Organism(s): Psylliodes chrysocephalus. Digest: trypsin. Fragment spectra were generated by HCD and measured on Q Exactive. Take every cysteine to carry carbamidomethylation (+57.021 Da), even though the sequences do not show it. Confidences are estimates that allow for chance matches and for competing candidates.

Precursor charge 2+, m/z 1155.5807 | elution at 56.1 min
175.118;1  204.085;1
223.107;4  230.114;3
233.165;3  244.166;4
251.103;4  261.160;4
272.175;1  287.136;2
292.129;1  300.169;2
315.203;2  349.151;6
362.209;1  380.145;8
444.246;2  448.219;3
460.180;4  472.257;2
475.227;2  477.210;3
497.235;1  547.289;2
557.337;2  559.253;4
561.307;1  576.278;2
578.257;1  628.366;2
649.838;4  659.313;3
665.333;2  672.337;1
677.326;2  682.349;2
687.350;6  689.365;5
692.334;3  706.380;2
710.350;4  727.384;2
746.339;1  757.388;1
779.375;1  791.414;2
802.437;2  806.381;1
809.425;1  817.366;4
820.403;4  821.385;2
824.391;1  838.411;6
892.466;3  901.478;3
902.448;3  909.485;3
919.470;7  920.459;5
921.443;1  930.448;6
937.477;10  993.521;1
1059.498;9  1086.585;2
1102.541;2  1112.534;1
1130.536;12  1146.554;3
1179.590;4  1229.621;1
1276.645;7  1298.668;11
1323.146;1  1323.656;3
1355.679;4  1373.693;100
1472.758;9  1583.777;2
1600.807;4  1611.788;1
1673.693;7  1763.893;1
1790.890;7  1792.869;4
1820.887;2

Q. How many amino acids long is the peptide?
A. A total of 21 residues.

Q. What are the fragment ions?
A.
- 230.114: TQ internal
- 233.165: a2
- 244.166: y2
- 261.160: b2
- 287.136: TQG internal
- 292.129: YQ internal
- 315.203: y3
- 349.151: QGY internal
- 362.209: b3
- 444.246: y4
- 448.219: GYQV internal
- 472.257: b4-H2O
- 477.210: QGYQ internal
- 547.289: b5
- 557.337: y5
- 628.366: y6
- 687.350: y13++
- 692.334: b6-H2O
- 710.350: b6
- 820.403: b7-H2O
- 821.385: b7-NH3
- 838.411: b7
- 892.466: y8
- 902.448: y17-NH3++
- 909.485: a8
- 919.470: b8-H2O
- 920.459: b8-NH3
- 937.477: b8
- 993.521: y9
- 1179.590: y11
- 1276.645: y12
- 1355.679: y13-H2O
- 1373.693: y13
- 1472.758: y14
- 1583.777: y15-NH3
- 1600.807: y15
- 1763.893: y16
- 1820.887: y17

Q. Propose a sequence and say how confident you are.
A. LFTQGYQVPPGETYTAIEAPK [highly likely]

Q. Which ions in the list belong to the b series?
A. b2, b3, b5, b6, b7 and b8.

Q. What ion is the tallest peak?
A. Assignment for m/z 1373.693: y13, i.e. the last 13 residues (PPGETYTAIEAPK), charge 1+.